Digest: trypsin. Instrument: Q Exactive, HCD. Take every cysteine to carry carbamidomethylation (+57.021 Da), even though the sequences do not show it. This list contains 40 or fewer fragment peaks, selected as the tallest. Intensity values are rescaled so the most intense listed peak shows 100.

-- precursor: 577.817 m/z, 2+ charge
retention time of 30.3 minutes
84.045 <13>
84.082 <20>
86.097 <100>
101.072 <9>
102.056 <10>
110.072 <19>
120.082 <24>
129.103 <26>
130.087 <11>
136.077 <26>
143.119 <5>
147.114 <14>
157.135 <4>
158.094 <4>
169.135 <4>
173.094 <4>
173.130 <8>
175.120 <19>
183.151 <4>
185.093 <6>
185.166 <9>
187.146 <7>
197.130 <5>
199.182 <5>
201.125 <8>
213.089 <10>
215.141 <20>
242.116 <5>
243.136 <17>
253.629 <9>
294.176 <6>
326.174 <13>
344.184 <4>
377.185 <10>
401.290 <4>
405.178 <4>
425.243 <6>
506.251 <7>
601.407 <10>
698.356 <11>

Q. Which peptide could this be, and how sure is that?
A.
- IETIPSGYFK, probability 99%

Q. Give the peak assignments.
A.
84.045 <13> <imm. E-H2O>
84.082 <20> <imm. K-NH3>
86.097 <100> <imm. L/I>
101.072 <9> <none>
102.056 <10> <imm. E>
110.072 <19> <none>
120.082 <24> <imm. F>
129.103 <26> <y_1-H2O>
130.087 <11> <y_1-NH3>
136.077 <26> <imm. Y>
143.119 <5> <none>
147.114 <14> <y_1>
157.135 <4> <none>
158.094 <4> <none>
169.135 <4> <none>
173.094 <4> <none>
173.130 <8> <none>
175.120 <19> <none>
183.151 <4> <none>
185.093 <6> <int PS>
185.166 <9> <none>
187.146 <7> <none>
197.130 <5> <none>
199.182 <5> <none>
201.125 <8> <none>
213.089 <10> <none>
215.141 <20> <a_2>
242.116 <5> <int PSG>
243.136 <17> <b_2>
253.629 <9> <none>
294.176 <6> <none>
326.174 <13> <b_3-H2O>
344.184 <4> <b_3>
377.185 <10> <none>
401.290 <4> <none>
405.178 <4> <int PSGY>
425.243 <6> <none>
506.251 <7> <none>
601.407 <10> <none>
698.356 <11> <y_6>

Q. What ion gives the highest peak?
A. You are looking at imm. L/I at m/z 86.097, which corresponds to the immonium ion of leucine or isoleucine.